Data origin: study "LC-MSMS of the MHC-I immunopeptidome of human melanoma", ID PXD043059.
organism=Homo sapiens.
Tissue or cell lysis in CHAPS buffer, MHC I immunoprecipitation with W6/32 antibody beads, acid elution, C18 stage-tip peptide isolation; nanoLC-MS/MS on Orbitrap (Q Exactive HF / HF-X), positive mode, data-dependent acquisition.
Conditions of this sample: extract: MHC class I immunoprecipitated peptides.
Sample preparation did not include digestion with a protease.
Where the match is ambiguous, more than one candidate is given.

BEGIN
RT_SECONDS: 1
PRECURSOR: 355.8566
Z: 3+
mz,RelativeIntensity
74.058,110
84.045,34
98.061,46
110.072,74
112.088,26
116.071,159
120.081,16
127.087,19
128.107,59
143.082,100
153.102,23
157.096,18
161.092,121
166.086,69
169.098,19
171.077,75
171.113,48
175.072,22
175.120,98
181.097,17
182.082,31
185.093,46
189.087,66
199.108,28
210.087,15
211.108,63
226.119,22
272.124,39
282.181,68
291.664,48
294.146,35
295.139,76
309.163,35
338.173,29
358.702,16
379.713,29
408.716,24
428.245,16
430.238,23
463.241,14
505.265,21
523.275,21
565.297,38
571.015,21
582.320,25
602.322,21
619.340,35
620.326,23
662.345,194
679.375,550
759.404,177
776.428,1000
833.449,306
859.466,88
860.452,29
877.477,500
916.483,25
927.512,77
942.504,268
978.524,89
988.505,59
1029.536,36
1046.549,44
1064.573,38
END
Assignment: STTPPHNRR, 99%
PTMs: none | Precursor error: +0.4 ppm | Matched intensity: 61% | Bonds covered: 6 of 8 | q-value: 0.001 | Protein: Ral GTPase-activating protein subunit beta (RALGAPB, Q86X10) | Protein's organism: Homo sapiens | Measured neutral mass: 1064.548 Da | Residues whose order the peaks leave open: H6-R8
Annotation: 110.07 is immonium H, 112.09 is immonium R-NH3, 161.09 is a2, 171.08 is b2-H2O, 171.11 is internal TP-CO, 175.12 is y1, 181.10 is internal TP-H2O, 189.09 is b2, 199.11 is internal TP, 272.12 is b3-H2O, 291.66 is y4^2+, 430.24 is y7-H2O^2+, 505.27 is internal PHNR, 565.30 is y4-NH3, 582.32 is y4, 662.35 is y5-NH3, 679.38 is y5, 759.40 is y6-NH3, 776.43 is y6, 859.47 is y7-H2O, 860.45 is y7-NH3, 877.48 is y7, 978.52 is y8